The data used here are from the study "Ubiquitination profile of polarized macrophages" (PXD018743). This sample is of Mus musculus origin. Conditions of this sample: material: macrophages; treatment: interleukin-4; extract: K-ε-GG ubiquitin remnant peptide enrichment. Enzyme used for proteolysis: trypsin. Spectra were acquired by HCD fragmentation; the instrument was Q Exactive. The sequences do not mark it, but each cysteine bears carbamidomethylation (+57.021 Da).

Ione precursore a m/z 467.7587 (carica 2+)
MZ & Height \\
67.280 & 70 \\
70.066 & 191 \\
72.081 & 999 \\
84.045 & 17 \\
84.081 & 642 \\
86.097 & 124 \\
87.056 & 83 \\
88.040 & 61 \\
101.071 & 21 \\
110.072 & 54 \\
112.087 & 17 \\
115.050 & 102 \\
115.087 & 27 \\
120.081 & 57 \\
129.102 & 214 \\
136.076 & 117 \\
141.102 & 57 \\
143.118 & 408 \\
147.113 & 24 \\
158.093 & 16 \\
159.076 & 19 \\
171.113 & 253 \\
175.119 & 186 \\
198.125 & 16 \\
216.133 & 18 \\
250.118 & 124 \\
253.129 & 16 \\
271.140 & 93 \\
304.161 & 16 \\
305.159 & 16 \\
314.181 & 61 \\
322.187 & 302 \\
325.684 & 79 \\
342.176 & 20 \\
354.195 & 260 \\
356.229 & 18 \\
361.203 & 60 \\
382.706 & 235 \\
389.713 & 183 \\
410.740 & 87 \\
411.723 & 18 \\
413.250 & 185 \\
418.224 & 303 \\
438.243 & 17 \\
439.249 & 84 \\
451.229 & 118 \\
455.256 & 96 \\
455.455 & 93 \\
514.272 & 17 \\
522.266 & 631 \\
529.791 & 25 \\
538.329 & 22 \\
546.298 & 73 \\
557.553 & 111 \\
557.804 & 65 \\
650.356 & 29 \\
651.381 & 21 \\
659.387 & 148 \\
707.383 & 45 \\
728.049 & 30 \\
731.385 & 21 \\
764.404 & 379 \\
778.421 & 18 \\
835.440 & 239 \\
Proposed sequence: VAK(+114.04)AEFR
Reliability: 0.99
Mods: a diglycine remnant of ubiquitin on K3 | Elemental formula: C41H67N13O12 | Protein: Macrophage-expressed gene 1 protein (Mpeg1, A1L314) | Position in protein: 452-458 | Measured neutral mass: 933.503 Da
Assignments: 72.081 (immonium V); 84.045 (immonium E-18); 112.087 (immonium R-17); 120.081 (immonium F); 143.118 (a2); 158.093 (y1-17); 171.113 (b2); 175.119 (y1); 305.159 (y2-17); 314.181 (internal AK(+114.04)); 322.187 (y2); 382.706 (y5^2); 413.250 (b3); 418.224 (y6^2); 451.229 (y3); 522.266 (y4); 764.404 (y5); 835.440 (y6)